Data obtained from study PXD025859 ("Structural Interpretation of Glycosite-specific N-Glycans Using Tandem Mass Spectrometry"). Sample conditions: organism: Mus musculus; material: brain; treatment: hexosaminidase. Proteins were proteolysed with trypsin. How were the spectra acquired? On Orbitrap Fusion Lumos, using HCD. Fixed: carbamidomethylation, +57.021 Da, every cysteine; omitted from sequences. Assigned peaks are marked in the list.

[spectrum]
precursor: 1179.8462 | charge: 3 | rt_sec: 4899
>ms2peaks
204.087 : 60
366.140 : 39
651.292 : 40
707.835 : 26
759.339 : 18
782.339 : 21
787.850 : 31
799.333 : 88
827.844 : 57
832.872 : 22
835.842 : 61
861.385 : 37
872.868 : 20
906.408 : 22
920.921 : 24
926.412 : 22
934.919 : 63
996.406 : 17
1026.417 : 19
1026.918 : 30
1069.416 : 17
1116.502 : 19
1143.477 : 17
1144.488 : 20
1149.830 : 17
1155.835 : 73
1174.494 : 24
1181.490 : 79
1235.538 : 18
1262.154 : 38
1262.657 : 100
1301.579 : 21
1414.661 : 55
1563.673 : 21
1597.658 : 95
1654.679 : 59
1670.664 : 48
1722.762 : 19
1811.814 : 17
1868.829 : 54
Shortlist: no confident match